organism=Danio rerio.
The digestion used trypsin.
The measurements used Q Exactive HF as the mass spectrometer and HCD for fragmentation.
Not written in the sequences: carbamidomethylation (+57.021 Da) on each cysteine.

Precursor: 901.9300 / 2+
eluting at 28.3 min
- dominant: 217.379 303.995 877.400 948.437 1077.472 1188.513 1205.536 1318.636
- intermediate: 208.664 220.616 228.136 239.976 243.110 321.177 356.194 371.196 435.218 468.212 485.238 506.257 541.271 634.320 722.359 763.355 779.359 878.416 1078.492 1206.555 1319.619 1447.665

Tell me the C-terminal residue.
K, lysine.

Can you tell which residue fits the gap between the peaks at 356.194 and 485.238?
The match is glutamate (E): gap 129.044, residue mass 129.043.

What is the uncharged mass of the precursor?
The m/z less the proton mass (1.00728), all multiplied by 2, is 1801.845 Da.

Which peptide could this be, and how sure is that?
LNQELQEANEQANSSK
Confidence: 0.99

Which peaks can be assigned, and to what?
{"321.177": "y3", "435.218": "y4", "506.257": "y5", "634.320": "y6", "763.355": "y7", "877.400": "y8", "948.437": "y9", "1077.472": "y10", "1205.536": "y11", "1318.636": "y12", "1447.665": "y13", "228.136": "b2", "356.194": "b3", "485.238": "b4", "1188.513": "y11-NH3", "779.359": "y14-H2O²⁺", "468.212": "b4-NH3", "243.110": "int. NQ"}